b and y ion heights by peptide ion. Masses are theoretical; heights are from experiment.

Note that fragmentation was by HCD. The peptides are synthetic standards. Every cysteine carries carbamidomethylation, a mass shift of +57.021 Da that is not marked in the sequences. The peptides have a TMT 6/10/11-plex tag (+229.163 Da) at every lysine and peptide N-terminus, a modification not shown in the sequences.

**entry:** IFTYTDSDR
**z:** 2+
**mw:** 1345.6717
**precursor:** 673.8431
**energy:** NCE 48
Peak m/z | height | label
:--- | :--- | :---
175.119 | 100 | y1
377.178 | 50 | y3
343.254 | 41 | b1
490.323 | 25 | b2
591.370 | 17 | b3
290.146 | 7 | y2
492.205 | 4 | y4
593.253 | 2 | y5
754.434 | 2 | b4
756.316 | 2 | y6
1004.432 | 2 | y8
970.508 | 1 | b6
END

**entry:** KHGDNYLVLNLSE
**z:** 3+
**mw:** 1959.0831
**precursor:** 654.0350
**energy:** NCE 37
Peak m/z | height | label
:--- | :--- | :---
643.867 | 100 | b7(2+)
587.324 | 73 | b6(2+)
693.401 | 63 | b8(2+)
235.092 | 19 | y2
448.771 | 19 | b4(2+)
505.793 | 19 | b5(2+)
148.060 | 12 | y1
806.964 | 12 | b10(2+)
749.943 | 11 | b9(2+)
587.428 | 4 | b1
362.747 | 2 | b2(2+)
294.218 | 1 | b1(2+)
348.177 | 1 | y3
391.258 | 1 | b3(2+)
896.535 | 1 | b4
END

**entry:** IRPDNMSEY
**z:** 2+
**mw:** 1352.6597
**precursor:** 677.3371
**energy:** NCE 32
Peak m/z | height | label
:--- | :--- | :---
356.221 | 100 | b4(2+)
586.800 | 61 | b8(2+)
522.279 | 31 | b7(2+)
182.081 | 23 | y1
413.243 | 20 | b5(2+)
711.435 | 17 | b4
825.478 | 16 | b5
1043.551 | 12 | b7
478.763 | 10 | b6(2+)
343.254 | 6 | b1
499.355 | 5 | b2
956.518 | 5 | b6
END

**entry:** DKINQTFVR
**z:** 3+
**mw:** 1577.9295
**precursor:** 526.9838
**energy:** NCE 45
Peak m/z | height | label
:--- | :--- | :---
175.119 | 100 | y1
465.295 | 62 | b4(2+)
529.324 | 43 | b5(2+)
345.197 | 39 | b1
351.731 | 33 | b2(2+)
408.273 | 27 | b3(2+)
579.848 | 17 | b6(2+)
764.405 | 15 | y6
877.489 | 12 | y7
421.256 | 11 | y3
522.303 | 11 | y4
617.877 | 11 | y8(2+)
274.187 | 10 | y2
650.362 | 10 | y5
929.582 | 6 | b4
702.916 | 5 | b8(2+)
653.382 | 3 | b7(2+)
702.455 | 3 | b2
END

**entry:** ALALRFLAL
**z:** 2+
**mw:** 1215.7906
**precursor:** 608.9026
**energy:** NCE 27
Peak m/z | height | label
:--- | :--- | :---
543.355 | 100 | b8(2+)
377.760 | 43 | b5(2+)
507.837 | 41 | b7(2+)
301.207 | 38 | b1
916.598 | 27 | y8
203.139 | 22 | y2
414.291 | 22 | b2
451.295 | 18 | b6(2+)
803.514 | 18 | y7
485.328 | 13 | b3
732.477 | 13 | y6
598.413 | 9 | b4
END